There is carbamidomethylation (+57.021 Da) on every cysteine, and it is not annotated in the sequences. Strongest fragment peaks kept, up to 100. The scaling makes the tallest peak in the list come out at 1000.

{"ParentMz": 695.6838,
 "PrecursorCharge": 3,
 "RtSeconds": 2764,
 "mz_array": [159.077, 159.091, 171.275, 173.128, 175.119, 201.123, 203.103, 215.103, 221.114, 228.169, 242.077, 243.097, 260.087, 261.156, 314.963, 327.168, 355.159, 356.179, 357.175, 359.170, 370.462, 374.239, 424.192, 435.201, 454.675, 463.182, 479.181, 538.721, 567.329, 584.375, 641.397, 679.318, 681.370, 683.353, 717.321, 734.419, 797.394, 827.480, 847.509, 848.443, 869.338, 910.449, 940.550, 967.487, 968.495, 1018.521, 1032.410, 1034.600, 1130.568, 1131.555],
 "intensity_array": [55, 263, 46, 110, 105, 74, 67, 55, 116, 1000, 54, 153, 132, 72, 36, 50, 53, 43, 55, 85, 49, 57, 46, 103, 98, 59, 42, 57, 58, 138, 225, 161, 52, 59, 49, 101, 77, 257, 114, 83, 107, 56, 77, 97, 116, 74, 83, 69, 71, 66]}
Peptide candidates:
- M[Oxidation]LYSNDEYLIWGPLINK (99%)
PTMs: oxidation on M1; Elemental formula: C97H145N21O28S; Precursor mass error: +0.3 ppm; Bonds covered: 9 of 16; Protein's organism: Equus caballus; Measured neutral mass: 2084.030 Da
Matched peaks: immonium W = 159.091, y7 = 827.480, y6 = 641.397, y5 = 584.375, b7 = 869.338, b8 = 1032.410, y8 = 940.550, y2 = 261.156, y3 = 374.239, b3 = 424.192

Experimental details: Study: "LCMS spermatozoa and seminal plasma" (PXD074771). The sample originates from Equus caballus. Paired proteomic comparison of seminal plasma and spermatozoa fractions obtained from the same ejaculates of adult stallions. The aim is to compare abundance-based functional specialization between the two semen compartments. The sample: material: spermatozoa (semen pellet). Digestion: trypsin. MS instrument: Q Exactive HF | fragmentation: HCD.